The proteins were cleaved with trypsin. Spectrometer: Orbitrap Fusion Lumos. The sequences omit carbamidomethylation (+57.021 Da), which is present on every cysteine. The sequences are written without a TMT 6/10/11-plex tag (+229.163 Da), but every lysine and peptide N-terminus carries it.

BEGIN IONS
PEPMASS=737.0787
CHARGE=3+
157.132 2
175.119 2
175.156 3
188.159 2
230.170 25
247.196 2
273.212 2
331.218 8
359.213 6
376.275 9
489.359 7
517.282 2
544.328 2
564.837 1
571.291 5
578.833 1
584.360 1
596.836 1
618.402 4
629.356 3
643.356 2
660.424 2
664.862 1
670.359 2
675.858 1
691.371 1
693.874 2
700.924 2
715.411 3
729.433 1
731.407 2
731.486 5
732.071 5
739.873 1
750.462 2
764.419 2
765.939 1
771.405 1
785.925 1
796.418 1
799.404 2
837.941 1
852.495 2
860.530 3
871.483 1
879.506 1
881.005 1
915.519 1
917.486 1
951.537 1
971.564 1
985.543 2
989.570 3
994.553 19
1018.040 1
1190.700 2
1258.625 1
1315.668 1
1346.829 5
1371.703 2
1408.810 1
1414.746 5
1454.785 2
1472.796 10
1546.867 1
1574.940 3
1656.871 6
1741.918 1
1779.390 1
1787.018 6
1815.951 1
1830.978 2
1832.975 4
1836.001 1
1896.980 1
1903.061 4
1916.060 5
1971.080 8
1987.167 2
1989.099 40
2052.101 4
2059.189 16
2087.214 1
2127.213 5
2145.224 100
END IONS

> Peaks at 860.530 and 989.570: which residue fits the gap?
Taking the difference yields 129.040, in agreement with glutamate (E), residue mass 129.043.

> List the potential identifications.
#1 EM(ox)EVEKEELELK (prob. 99%)

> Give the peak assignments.
y1 376.275, y2 489.359, y3 618.402, y4 731.486, y5 860.530, y6 989.570, y7 1346.829, y9 1574.940, y10 2+ 852.495, b1 359.213, b8 2+ 739.873, b9 2+ 796.418, b11 2+ 917.486, y6-H2O 971.564, y8-H2O 2+ 729.433, y11-CH4SO 1787.018, b3-CH4SO 571.291, b4-CH4SO 670.359, b5-CH4SO 799.404, b8-CH4SO 1414.746, b10-CH4SO 1656.871, b11-H2O 1815.951, a1 331.218, parent-NH3 3+ 731.407, cleaved tag 230.170

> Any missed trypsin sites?
1; cleavage was missed after K6.

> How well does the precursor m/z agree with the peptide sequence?
The mass error is -1.1 ppm, as the calculated m/z is 737.0795.

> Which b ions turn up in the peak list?
b1, b8, b9 and b11.